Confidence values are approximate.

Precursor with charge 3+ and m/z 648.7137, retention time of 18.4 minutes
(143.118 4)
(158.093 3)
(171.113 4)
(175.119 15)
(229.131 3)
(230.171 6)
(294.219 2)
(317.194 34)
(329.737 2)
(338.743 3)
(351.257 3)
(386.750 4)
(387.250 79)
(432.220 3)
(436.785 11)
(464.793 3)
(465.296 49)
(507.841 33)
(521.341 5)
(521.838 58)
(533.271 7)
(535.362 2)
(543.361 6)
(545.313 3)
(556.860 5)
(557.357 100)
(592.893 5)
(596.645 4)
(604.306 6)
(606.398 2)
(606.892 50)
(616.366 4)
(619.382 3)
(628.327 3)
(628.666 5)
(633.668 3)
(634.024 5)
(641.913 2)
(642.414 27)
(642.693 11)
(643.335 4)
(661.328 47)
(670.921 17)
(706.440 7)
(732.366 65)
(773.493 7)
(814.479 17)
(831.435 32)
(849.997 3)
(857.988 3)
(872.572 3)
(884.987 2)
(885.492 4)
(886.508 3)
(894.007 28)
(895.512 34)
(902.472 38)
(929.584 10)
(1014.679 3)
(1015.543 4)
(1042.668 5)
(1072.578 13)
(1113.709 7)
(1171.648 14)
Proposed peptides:
1. [TMT6plex]-K[TMT6plex]ADVGIAVAGATDAAR, 0.99
Molecular formula: C78[13C]8H148N22[15N]2O26; Monoisotopic mass: 1943.1206 Da; Explained intensity: 79%; Bond coverage: 15 of 15; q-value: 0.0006; From protein: Plasma membrane ATPase (PMA2, Q93Z22)
Matched peaks: 143.118: internal GI-CO; 158.093: y1-NH3; 171.113: internal GI; 175.119: y1; 229.131: y2-NH3; 230.171: tag ion; 294.219: b1++; 317.194: y3; 329.737: b2++; 387.250: b3++; 432.220: y4; 436.785: b4++; 465.296: b5++; 521.838: b6++; 533.271: y5; 557.357: b7++; 604.306: y6; 606.892: b8++; 642.414: b9++; 661.328: y7; 670.921: b10++; 706.440: b11++; 732.366: y8; 773.493: b3; 814.479: b13++; 831.435: y9; 849.997: b14++; 902.472: y10; 929.584: b5; 1014.679: a6; 1042.668: b6; 1072.578: y12; 1113.709: b7; 1171.648: y13

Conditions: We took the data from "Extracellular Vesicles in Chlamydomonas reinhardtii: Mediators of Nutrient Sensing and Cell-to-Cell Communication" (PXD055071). Taxonomy: Chlamydomonas reinhardtii. Conditions of this sample: material: extracellular vesicles from culture medium. Proteolytic enzyme: trypsin. Instrument = Orbitrap Fusion; fragmentation = HCD.